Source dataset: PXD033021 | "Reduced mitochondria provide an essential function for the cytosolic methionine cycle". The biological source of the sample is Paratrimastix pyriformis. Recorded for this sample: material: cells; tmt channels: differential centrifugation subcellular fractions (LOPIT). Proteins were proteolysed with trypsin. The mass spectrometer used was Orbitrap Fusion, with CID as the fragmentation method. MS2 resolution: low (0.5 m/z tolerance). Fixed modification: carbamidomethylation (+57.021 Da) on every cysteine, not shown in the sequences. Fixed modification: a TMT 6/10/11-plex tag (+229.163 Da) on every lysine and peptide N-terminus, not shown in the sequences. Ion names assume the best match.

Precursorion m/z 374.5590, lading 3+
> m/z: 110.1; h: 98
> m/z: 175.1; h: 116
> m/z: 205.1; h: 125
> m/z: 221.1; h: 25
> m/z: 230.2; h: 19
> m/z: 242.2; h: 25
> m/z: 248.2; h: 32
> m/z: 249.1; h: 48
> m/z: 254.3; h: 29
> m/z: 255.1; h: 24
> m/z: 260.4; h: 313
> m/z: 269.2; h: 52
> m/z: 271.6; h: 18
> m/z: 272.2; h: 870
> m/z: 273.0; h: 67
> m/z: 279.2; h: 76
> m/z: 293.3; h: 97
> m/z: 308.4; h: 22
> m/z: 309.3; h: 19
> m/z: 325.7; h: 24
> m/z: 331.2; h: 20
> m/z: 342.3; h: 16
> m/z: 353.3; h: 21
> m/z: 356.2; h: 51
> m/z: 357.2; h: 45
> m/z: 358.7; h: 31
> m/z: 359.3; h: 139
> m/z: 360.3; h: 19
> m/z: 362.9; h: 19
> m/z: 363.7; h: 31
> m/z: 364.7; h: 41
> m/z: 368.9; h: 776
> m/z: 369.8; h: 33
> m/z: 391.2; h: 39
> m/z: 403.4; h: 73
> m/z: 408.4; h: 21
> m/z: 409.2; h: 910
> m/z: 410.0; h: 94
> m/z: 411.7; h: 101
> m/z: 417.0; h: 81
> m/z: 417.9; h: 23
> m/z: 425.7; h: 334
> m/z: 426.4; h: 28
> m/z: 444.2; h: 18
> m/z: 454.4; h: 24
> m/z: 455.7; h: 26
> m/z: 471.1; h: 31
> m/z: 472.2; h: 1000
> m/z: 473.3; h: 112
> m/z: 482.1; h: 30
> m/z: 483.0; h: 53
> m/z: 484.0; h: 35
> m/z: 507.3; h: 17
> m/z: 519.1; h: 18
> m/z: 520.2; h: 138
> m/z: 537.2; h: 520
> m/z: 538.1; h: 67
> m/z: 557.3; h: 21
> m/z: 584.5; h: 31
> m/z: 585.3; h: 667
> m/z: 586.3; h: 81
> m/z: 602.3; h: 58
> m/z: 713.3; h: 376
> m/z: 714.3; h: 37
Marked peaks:
175.1  y1
272.2  y2
409.2  y3
205.1  y3++
537.2  y4
269.2  y4++
325.7  y5++
359.3  b1
472.2  b2
585.3  b3
293.3  b3++
713.3  b4
425.7  b5++
391.2  y3-H2O
520.2  y4-NH3
417.0  b5-H2O++
331.2  a1
557.3  a3
368.9  parent-H2O+++
110.1  immonium H
360.3  b1 13C
410.0  y3 13C
473.3  b2 13C
538.1  y4 13C
586.3  b3 13C
714.3  b4 13C
Proposed peptide: ELIQHPR
Chance of being right: 99%
Modified residues: only the fixed ones; Formula: C47[13C]4H85N14[15N]O13; Precursor mass error: -0.4 ppm; Backbone bonds with an ion: 6 of 6; Source protein: alpha-1,3-mannosyl-glycoprotein 2-beta-N-acetylglucosaminyltransferase (PAPYR_8739, A0ABQ8UE42); Residues: 184-190; Species: Paratrimastix pyriformis; Order not shown by the fragments: none